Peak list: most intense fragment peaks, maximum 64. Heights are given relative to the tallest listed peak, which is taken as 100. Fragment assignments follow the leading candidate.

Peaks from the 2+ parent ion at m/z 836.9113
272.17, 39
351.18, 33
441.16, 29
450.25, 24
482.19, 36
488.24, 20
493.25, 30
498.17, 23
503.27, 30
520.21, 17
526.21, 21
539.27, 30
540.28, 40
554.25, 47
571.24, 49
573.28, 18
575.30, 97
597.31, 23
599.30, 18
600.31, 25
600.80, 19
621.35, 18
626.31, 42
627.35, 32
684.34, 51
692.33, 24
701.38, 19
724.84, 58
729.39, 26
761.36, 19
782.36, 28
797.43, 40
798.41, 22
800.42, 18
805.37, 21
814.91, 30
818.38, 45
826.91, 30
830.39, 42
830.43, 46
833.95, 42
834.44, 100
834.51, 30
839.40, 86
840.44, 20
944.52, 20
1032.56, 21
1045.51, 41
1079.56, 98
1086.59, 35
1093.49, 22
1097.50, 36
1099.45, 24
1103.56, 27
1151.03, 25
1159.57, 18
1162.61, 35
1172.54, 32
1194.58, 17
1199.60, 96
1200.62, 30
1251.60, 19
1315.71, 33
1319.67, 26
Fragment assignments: [(272.17, "y2 +PR"), (488.24, "y4 +SE"), (729.39, "y6 +QL"), (1199.60, "y10"), (600.31, "y10^2")]
Peptide call: LSEGSPLMEQLSEPR (90%)
Modifications: none; Explained intensity: 9%; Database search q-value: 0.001; Order not shown by the fragments: L1-S5, P6-E9, Q10-L11, S12-E13, P14-R15
Likely also present: VQLDSIC[+57.0215]SNELGDPNAISEVHGR/3 at m/z 837.40, with y5 597.31, y6 684.34, y7 797.43, y10 1079.56, y11 1194.58, y12 1251.60

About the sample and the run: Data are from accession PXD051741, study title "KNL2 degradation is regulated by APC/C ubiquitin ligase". The sample was obtained from Arabidopsis thaliana. Sample conditions: extract: IgG bead affinity purification, in-gel tryptic digest. Enzymatic digestion was performed using trypsin. Instrument | maXis.